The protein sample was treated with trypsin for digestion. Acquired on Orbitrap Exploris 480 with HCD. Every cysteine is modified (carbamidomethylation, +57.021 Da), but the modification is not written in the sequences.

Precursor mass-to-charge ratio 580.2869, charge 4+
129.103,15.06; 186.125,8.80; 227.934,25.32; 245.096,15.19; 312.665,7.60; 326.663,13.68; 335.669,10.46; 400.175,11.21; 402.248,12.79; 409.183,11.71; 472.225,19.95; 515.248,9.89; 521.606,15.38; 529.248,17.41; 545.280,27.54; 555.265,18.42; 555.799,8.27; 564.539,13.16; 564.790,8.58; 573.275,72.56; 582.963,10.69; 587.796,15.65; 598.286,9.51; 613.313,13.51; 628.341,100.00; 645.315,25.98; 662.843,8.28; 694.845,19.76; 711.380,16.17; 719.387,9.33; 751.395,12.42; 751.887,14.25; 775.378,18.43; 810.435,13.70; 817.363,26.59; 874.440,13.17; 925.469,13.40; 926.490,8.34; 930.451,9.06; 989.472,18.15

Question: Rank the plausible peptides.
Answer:
  NRSNTPM(+15.99)LVDGKDVM(+15.99)PEINR 0.99

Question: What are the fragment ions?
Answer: 628.341 is y5, 573.275 is b5, 545.280 is a5, 817.363 is b7, 645.315 is y11++, 472.225 is b4, 694.845 is y12++, 775.378 is y6, 555.265 is b5-H2O, 989.472 is y8, 711.380 is y6-CH4SO, 587.796 is y10++, 245.096 is int. PM(+15.99), 326.663 is b6-H2O++, 613.313 is y11-CH4SO++, 925.469 is y8-CH4SO, 874.440 is y7, 402.248 is y3, 751.395 is y13++, 409.183 is b7++, 400.175 is b7-H2O++, 335.669 is b6++, 515.248 is b14+++, 719.387 is y13-CH4SO++, 930.451 is b8, 186.125 is int. GK, 662.843 is y12-CH4SO++, 555.799 is y10-CH4SO++